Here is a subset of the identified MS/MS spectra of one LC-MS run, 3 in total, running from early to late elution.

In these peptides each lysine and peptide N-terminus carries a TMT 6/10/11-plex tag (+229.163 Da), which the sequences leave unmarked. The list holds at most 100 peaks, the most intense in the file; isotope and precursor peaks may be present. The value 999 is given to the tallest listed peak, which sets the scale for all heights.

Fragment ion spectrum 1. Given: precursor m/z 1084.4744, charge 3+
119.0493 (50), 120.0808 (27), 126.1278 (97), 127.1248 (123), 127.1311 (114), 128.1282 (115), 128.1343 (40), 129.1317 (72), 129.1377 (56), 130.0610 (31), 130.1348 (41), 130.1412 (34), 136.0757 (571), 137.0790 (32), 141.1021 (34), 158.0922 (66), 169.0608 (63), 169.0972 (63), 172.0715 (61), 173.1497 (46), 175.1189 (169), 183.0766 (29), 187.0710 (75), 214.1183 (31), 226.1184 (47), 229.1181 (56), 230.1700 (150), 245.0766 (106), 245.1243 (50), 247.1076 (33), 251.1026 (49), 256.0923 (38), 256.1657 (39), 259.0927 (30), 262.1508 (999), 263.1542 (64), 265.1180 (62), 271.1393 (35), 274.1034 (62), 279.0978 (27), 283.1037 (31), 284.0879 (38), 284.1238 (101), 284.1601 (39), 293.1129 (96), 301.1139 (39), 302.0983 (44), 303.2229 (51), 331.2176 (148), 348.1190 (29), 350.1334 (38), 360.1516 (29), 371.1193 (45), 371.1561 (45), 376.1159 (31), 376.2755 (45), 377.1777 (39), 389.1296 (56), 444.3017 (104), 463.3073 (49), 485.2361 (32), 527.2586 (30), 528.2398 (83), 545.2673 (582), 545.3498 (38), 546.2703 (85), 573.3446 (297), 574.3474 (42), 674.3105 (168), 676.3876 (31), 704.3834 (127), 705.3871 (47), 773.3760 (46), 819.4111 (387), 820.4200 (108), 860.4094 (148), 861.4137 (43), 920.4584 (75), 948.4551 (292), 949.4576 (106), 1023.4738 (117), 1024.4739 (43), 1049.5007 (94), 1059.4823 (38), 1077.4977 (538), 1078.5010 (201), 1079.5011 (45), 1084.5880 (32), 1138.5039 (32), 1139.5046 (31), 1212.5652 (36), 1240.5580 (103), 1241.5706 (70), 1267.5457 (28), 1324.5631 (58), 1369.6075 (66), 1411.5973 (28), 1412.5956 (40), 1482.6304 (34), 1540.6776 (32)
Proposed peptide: TLEMDEEYEGNVEASGEDYSVEPADSR via the M+1 peak
Chance of being right: 0.98
Other contenders: none close
Formula: C132[13C]4H205N32[15N]O57S; Matched intensity: 94%; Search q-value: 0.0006; Measured neutral mass: 3250.401 Da (M+1 peak)
Fragment annotation: reporter ion = 126.13; reporter ion = 127.12; reporter ion = 127.13; reporter ion = 128.13; reporter ion = 128.13; reporter ion = 129.13; reporter ion = 129.14; reporter ion = 130.13; reporter ion = 130.14; immonium Y = 136.08; immonium Y M+1 = 137.08; int PA-CO = 141.10; y1-NH3 = 158.09; int EG-H2O = 169.06; int PA = 169.10; int GN = 172.07; y1 = 175.12; int EG = 187.07; int NV = 214.12; int VE = 229.12; tag ion = 230.17; int DE = 245.08; y2-NH3 = 245.12; int YS = 251.10; int SGE-H2O = 256.09; int EE = 259.09; y2 = 262.15; y2 M+1 = 263.15; int EY-CO = 265.12; int GNV = 271.14; int SGE = 274.10; int DY = 279.10; int EGN-H2O = 283.10; int GED-H2O = 284.09; int PAD = 284.12; int EY = 293.11; int EGN = 301.11; int GED = 302.10; a1 = 303.22; b1 = 331.22; int YEG = 350.13; y3-NH3 = 360.15; int PADS = 371.16; int EMD = 376.12; y3 = 377.18; int SGED = 389.13; b2 = 444.30; y5-H2O = 527.26; y5-NH3 = 528.24; y5 = 545.27; a3 = 545.35; y5 M+1 = 546.27; b3 = 573.34; b3 M+1 = 574.35; y6 = 674.31; a4 = 676.39; b4 = 704.38; b4 M+1 = 705.39; y7 = 773.38; b5 = 819.41; b5 M+1 = 820.42; y8 = 860.41; y8 M+1 = 861.41; a6 = 920.46; b6 = 948.46; b6 M+1 = 949.46; y9 = 1023.47; y9 M+1 = 1024.47; a7 = 1049.50; b7-H2O = 1059.48; b7 = 1077.50; b7 M+1 = 1078.50; b7 M+2 = 1079.50; y10 = 1138.50; y10 M+1 = 1139.50; a8 = 1212.57; b8 = 1240.56; b8 M+1 = 1241.57; y11 = 1267.55; y12 = 1324.56; b9 = 1369.61; y13 = 1411.60; y13 M+1 = 1412.60; y14 = 1482.63; b11 = 1540.68

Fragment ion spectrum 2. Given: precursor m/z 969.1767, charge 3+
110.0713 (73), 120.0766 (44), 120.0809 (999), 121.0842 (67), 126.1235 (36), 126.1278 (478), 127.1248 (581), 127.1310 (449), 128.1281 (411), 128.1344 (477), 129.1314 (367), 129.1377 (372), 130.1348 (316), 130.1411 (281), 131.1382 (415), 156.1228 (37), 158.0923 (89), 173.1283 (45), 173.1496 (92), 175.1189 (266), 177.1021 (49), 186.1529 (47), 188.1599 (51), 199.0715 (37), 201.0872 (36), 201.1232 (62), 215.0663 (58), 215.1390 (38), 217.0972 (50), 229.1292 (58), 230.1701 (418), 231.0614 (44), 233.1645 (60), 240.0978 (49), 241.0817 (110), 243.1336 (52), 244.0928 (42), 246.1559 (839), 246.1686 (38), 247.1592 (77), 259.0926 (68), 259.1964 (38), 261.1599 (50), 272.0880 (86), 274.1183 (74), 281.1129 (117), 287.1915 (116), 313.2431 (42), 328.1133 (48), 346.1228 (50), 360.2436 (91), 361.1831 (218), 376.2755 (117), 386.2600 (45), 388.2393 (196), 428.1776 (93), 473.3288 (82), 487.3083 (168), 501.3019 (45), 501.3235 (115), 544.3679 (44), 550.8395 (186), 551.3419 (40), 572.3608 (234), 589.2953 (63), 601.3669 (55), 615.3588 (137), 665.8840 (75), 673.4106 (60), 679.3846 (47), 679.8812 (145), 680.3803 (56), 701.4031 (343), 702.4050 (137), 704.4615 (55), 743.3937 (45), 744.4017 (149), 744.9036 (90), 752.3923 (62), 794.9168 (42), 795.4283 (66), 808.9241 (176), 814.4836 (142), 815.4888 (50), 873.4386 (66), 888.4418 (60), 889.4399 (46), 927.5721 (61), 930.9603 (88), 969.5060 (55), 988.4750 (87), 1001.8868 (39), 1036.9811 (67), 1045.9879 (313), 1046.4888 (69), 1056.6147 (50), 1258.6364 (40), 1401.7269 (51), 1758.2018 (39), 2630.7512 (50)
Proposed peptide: GTLAELLEETDEKEGIEIDDAR via the M+1 peak
Chance of being right: 0.99
Other contenders: none close
Formula: C118[13C]8H208N28[15N]2O47; Matched intensity: 61%; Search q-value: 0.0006; Measured neutral mass: 2904.508 Da (M+1 peak)
Fragment annotation: reporter ion = 126.12; reporter ion = 126.13; reporter ion = 127.12; reporter ion = 127.13; reporter ion = 128.13; reporter ion = 128.13; reporter ion = 129.13; reporter ion = 129.14; reporter ion = 130.13; reporter ion = 130.14; reporter ion = 131.14; y1-NH3 = 158.09; y1 = 175.12; y2-NH3 = 229.13; tag ion = 230.17; y2 = 246.16; y2 M+1 = 247.16; a1 = 259.20; b1 = 287.19; int ETD-H2O = 328.11; int ETD = 346.12; a2 = 360.24; y3 = 361.18; b2 = 388.24; a3 = 473.33; b3 = 501.32; a4 = 544.37; b4 = 572.36; y5 = 589.30; a5 = 673.41; b5 = 701.40; b5 M+1 = 702.41; y11-H2O(2+) = 743.39; y11(2+) = 752.39; b6 = 814.48; b6 M+1 = 815.49; y8 = 888.44; y8 M+1 = 889.44; b7 = 927.57; b8 = 1056.61; b11 = 1401.73

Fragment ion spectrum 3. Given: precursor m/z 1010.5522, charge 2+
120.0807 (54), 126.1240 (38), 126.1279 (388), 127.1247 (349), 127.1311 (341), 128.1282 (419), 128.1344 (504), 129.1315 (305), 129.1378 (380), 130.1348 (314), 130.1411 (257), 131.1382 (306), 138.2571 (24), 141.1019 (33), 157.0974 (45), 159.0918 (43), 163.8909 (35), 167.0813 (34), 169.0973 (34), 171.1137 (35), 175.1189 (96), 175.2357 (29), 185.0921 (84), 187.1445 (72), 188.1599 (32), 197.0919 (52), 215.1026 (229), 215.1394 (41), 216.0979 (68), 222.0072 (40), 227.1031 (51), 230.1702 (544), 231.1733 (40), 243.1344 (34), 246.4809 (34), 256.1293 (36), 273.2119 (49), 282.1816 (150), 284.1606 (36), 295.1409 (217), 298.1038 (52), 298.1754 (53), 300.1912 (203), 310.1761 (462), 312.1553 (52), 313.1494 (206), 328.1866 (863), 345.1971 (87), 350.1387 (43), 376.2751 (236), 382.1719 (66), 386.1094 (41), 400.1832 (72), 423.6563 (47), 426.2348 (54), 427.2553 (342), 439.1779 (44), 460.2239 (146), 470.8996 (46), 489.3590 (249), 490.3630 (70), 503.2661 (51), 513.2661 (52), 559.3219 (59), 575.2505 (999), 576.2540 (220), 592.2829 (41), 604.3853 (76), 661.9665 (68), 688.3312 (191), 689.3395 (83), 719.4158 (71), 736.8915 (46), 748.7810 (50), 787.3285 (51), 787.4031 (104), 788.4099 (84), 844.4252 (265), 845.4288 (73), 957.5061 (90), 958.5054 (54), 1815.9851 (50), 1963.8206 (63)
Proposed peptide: DDDIVGILETDDIK via the M+1 peak
Chance of being right: 0.99
Other contenders: none close
Formula: C82[13C]8H149N17[15N]2O32; Matched intensity: 67%; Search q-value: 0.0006; Measured neutral mass: 2019.090 Da (M+1 peak)
Fragment annotation: reporter ion = 126.12; reporter ion = 126.13; reporter ion = 127.12; reporter ion = 127.13; reporter ion = 128.13; reporter ion = 128.13; reporter ion = 129.13; reporter ion = 129.14; reporter ion = 130.13; reporter ion = 130.14; reporter ion = 131.14; tag ion = 230.17; tag ion M+1 = 231.17; int DIV = 328.19; b1 = 345.20; y1 = 376.28; b2 = 460.22; y2 = 489.36; y2 M+1 = 490.36; b3 = 575.25; b3 M+1 = 576.25; y3 = 604.39; b4 = 688.33; b4 M+1 = 689.34; y4 = 719.42; b5 = 787.40; b5 M+1 = 788.41; b6 = 844.43; b6 M+1 = 845.43; b7 = 957.51; b7 M+1 = 958.51

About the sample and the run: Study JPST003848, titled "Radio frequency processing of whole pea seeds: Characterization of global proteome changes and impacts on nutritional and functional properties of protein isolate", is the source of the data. The sample is from Lathyrus oleraceus subsp. oleraceus. Digestion protease: trypsin. Measured on Q Exactive (HCD).